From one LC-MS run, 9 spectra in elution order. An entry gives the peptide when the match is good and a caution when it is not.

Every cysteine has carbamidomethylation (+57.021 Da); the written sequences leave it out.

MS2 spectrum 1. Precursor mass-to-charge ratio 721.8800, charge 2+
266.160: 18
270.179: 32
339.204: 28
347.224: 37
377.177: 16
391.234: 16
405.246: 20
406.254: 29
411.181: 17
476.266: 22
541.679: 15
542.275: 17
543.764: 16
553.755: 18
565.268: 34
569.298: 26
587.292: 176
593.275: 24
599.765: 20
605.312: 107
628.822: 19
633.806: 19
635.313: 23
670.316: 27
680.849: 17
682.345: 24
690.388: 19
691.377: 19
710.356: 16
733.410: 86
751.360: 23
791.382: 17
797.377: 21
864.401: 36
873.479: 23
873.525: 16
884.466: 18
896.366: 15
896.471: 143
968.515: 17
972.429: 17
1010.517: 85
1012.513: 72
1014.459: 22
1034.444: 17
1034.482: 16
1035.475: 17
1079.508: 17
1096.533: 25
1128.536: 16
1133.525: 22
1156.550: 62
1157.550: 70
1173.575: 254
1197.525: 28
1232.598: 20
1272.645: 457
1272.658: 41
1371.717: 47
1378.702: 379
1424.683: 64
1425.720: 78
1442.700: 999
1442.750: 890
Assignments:
mz,ion
347.224,y3
476.266,y4
605.312,y5
733.410,y6
896.471,y7
1010.517,y8
1173.575,y9
587.292,y9²⁺
1272.645,y10
1371.717,y11
270.179,b3
710.356,b6
1096.533,b9
1156.550,y9-NH3
1079.508,b9-NH3
1442.750,precursor
1157.550,y9-NH3 M+1
Shortlist:
#1 AVVYNYKEESLK: 99%
PTMs: none; Cleavages seen: 9 of 11

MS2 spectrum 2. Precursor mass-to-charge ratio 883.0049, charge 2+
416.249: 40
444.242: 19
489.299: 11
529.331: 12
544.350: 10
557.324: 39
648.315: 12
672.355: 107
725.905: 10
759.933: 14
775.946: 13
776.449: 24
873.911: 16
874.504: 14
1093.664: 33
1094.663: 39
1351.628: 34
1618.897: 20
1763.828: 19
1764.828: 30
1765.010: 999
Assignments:
mz,ion
416.249,y4
544.350,y5
1093.664,y10
725.905,y13²⁺
444.242,b4
557.324,b5
672.355,b6
1618.897,b15
529.331,a5
874.504,precursor-NH3²⁺
1765.010,precursor
1094.663,y10 M+1
Shortlist:
#1 SKVEIDPLPEIKPATK: 90%
PTMs: none; Cleavages seen: 7 of 15

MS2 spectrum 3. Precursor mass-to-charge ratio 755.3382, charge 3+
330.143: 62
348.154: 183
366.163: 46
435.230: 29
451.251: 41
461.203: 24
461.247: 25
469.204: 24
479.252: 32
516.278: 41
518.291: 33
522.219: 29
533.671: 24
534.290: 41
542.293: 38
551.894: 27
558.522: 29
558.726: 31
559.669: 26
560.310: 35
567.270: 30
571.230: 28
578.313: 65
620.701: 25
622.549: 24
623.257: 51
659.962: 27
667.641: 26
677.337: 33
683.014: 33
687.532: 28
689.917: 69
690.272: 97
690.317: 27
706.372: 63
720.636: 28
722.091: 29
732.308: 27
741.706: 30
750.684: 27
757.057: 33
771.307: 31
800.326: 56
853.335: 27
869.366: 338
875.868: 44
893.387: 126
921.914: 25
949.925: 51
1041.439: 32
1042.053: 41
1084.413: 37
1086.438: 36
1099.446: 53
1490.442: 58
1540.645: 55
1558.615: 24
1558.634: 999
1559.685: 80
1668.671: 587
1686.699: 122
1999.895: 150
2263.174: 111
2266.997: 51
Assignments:
mz,ion
869.366,y7
623.257,y11²⁺
1558.634,y14
1686.699,y15
893.387,y16²⁺
949.925,y17²⁺
1999.895,y18
366.163,b3
479.252,b4
578.313,b5
706.372,b6
1540.645,y14-H2O
771.307,y14-NH3²⁺
1668.671,y15-H2O
348.154,b3-H2O
461.247,b4-H2O
560.310,b5-H2O
461.203,internal-PSEF
Shortlist:
#1 YTTLVQPSEFGGDPCHDQGR: 90%
PTMs: only the fixed ones; Cleavages seen: 7 of 19

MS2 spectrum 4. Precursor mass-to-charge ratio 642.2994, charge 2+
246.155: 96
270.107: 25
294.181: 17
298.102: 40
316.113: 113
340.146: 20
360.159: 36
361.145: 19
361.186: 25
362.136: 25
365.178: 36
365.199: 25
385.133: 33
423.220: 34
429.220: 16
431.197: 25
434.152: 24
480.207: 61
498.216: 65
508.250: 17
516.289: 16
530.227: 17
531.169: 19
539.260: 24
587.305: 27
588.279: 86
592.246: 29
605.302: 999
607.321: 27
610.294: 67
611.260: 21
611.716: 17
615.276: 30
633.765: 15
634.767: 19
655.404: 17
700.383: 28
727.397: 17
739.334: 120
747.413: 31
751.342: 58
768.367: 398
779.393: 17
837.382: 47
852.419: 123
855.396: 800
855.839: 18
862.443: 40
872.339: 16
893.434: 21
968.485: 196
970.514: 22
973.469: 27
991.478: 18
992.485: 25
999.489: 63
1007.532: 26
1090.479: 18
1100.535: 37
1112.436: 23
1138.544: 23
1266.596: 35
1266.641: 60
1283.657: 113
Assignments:
mz,ion
246.155,y2
361.186,y3
508.250,y4
605.302,y5
768.367,y6
855.396,y7
968.485,y8
316.113,b3
588.279,y5-NH3
751.342,y6-NH3
837.382,y7-H2O
298.102,b3-H2O
498.216,b5-H2O
Shortlist:
#1 EGELSYPFDAR: 99%
PTMs: none; Cleavages seen: 7 of 10
Further peaks fit a co-eluting peptide: AITFLESGYQR (2+, m/z 642.83): y5 610.294, y6 739.334, y7 852.419, y8 999.489, y9 1100.535

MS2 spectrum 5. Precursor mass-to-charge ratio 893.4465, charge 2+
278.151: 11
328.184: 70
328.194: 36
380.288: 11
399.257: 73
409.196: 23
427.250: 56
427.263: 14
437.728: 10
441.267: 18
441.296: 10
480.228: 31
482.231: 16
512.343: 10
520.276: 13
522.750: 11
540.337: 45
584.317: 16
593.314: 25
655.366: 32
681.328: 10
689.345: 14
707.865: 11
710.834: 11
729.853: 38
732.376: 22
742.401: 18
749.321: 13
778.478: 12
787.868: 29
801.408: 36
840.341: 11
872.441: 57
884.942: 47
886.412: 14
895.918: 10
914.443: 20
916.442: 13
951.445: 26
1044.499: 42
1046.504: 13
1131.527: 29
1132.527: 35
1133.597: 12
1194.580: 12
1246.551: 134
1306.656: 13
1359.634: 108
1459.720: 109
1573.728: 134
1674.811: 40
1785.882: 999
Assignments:
mz,ion
278.151,y2
409.196,y3
480.228,y4
593.314,y5
801.408,y7
872.441,y8
1044.499,y10
522.750,y10²⁺
1131.527,y11
1246.551,y12
1359.634,y13
729.853,y14²⁺
1573.728,y15
328.184,b3
427.250,b4
540.337,b5
655.366,b6
742.401,b7
914.443,b9
1306.656,b13
689.345,b14²⁺
399.257,a4
512.343,a5
884.942,precursor-NH3²⁺
1785.882,precursor
1132.527,y11 M+1
Shortlist:
#1 LVDVLDSGDAAHLAMMK: 99%
PTMs: none; Cleavages seen: 12 of 16

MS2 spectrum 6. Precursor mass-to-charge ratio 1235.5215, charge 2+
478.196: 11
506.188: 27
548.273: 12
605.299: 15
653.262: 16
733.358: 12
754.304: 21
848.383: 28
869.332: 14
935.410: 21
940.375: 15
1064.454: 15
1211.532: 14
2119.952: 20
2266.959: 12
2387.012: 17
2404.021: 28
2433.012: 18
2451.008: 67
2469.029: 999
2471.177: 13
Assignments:
mz,ion
548.273,y5
605.299,y6
506.188,b5
653.262,b6
754.304,b7
869.332,b8
940.375,b9
478.196,a5
Shortlist:
#1 DSM(+15.99)GVFTDAGLM(+15.99)FDSSTAGGTNTR: 90%
PTMs: oxidation on M3 and oxidation on M12; Cleavages seen: 7 of 23

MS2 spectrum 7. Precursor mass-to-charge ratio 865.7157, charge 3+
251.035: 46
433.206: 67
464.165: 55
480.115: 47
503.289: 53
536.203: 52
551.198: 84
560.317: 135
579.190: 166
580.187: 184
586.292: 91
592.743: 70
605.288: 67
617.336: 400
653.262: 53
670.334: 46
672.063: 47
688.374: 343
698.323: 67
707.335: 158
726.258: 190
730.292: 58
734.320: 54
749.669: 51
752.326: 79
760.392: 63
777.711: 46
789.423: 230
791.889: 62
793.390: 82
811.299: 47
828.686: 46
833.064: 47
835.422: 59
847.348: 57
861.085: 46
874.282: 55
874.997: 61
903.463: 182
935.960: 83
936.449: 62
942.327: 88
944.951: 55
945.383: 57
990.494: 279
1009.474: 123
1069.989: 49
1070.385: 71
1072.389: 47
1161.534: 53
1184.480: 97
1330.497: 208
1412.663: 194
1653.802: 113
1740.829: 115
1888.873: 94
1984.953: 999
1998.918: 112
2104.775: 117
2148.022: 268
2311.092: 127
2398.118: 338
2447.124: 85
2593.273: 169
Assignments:
mz,ion
503.289,y4
560.317,y5
617.336,y6
688.374,y7
789.423,y8
903.463,y9
990.494,y10
1412.663,y13
791.889,y15²⁺
1653.802,y16
480.115,b4
579.190,b5
726.258,b6
942.327,b8
1070.385,b10
1330.497,b12
698.323,y13-NH3²⁺
1998.918,y19-H2O
551.198,a5
464.165,internal-CM(+15.99)GV
Shortlist:
#1 DCM(+15.99)GVFTDAGLM(+15.99)FQSNTAGGTNIR: 99%
PTMs: oxidation on M3 and oxidation on M12; Cleavages seen: 15 of 23

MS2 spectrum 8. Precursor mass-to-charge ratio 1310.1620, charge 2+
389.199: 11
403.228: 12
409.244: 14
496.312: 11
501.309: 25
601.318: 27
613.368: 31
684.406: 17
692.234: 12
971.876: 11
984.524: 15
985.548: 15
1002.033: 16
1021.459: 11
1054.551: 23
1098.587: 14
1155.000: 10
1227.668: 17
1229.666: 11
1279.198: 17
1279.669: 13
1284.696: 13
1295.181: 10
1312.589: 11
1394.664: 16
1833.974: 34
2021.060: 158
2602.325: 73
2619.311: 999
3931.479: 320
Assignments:
mz,ion
403.228,y3
613.368,y5
684.406,y6
1021.459,b10-H2O
2619.311,precursor
Shortlist:
#1 LLSGFM(+15.99)ADTSPLGSPPNSFAPLVER: 60%
#2 other: 40%

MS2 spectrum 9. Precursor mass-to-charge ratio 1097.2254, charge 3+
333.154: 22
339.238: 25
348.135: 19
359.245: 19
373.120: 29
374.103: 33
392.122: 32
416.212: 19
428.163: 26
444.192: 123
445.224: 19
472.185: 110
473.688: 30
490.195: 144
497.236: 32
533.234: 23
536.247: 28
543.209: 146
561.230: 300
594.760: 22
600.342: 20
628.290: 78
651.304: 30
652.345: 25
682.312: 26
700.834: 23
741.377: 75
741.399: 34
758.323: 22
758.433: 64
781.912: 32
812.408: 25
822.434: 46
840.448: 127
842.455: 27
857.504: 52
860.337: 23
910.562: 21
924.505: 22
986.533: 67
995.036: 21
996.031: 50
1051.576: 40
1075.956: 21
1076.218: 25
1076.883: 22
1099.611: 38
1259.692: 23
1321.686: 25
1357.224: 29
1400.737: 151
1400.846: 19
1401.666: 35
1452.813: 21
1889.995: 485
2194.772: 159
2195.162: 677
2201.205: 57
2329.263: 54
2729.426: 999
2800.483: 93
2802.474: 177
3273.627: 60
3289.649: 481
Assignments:
mz,ion
359.245,y3
758.433,y6
857.504,y7
986.533,y8
1321.686,y11
1889.995,y17
995.036,y18²⁺
1051.576,y19²⁺
2201.205,y20
2329.263,y21
2729.426,y25
2800.483,y26
1400.737,y26²⁺
490.195,b4
561.230,b5
860.337,b8
741.399,y6-NH3
652.345,y11-H2O²⁺
373.120,b3-H2O
374.103,b3-NH3
472.185,b4-H2O
497.236,b5-CH4SO
533.234,a5
3289.649,precursor
416.212,internal-STQV
628.290,internal-PDSTQV
Shortlist:
#1 EM(+15.99)NVAPDSTQVLVPGLMVATAYEVHVYALR: 90%
PTMs: oxidation on M2; Cleavages seen: 13 of 29

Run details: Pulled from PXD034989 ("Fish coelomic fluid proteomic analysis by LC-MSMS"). Whole fluids stacked on NuPAGE gel and in-gel trypsin digested; HPLC fractions digested in solution. nanoLC on Aurora C18 column with 120 min (fluids) or 40 min (fractions) gradient, timsTOF Pro PASEF DDA. The proteins underwent trypsin digestion. Spectra were acquired on timsTOF Pro.